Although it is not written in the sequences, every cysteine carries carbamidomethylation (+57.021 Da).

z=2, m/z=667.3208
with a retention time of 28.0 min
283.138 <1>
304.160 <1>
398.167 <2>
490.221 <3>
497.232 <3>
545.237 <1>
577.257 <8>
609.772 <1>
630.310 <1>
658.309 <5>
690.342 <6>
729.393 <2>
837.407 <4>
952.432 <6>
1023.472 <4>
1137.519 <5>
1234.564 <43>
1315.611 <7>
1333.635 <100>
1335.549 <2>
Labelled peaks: 283.138 (PNA internal), 304.160 (y2), 398.167 (PNAD internal), 490.221 (y4), 497.232 (b5), 545.237 (PNADF internal), 577.257 (y5), 658.309 (parent-18^2+), 690.342 (y6), 837.407 (y7), 952.432 (y8), 1023.472 (y9), 1137.519 (y10), 1234.564 (y11), 1333.635 (parent)
Matches: {"VPNADFISADRE": "99%"}
Formula: C57H88N16O21
Bond coverage: 9 of 11
Protein's organism: Caulobacter vibrioides
Order taken from the database: A9-D10, R11-E12

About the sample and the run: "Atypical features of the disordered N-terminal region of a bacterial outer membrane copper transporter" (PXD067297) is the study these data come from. Taxonomy: Caulobacter vibrioides NA1000. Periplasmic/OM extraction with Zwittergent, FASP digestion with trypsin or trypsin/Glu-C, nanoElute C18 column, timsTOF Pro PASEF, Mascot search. Experimental condition: strain: NA1000; medium: PYE. The digesting enzyme was trypsin. Note that the instrument was timsTOF Pro.